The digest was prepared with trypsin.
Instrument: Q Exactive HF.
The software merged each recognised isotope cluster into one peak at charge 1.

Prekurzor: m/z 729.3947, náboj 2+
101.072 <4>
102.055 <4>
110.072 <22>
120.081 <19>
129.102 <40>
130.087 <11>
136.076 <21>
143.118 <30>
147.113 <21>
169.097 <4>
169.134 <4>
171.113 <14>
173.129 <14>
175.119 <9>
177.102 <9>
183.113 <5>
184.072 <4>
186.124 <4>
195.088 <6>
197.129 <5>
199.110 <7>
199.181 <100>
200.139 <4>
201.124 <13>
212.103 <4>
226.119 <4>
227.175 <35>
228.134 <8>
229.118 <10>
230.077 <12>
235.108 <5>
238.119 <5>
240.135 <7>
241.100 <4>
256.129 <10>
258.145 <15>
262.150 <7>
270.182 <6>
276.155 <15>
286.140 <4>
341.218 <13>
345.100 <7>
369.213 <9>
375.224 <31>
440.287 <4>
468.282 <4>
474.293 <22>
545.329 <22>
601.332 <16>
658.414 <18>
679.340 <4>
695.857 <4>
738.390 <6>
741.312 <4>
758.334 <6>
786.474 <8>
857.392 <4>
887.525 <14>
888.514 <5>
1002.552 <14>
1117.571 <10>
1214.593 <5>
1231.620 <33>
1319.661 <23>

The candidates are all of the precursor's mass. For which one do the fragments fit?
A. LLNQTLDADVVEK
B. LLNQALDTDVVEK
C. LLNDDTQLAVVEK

Option C: LLNDDTQLAVVEK.

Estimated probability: 99%
Peak labels:
147.113 → y1
276.155 → y2
375.224 → y3
474.293 → y4
545.329 → y5
658.414 → y6
786.474 → y7
887.525 → y8
1002.552 → y9
1117.571 → y10
1231.620 → y11
227.175 → b2
341.218 → b3
129.102 → y1-H2O
130.087 → y1-NH3
258.145 → y2-H2O
1214.593 → y11-NH3
199.181 → a2
143.118 → internal AV-CO
171.113 → internal AV
200.139 → internal LN-CO
201.124 → internal VE-CO
228.134 → internal LN
229.118 → internal VE
230.077 → internal ND
270.182 → internal AVV
101.072 → imm. Q
102.055 → imm. E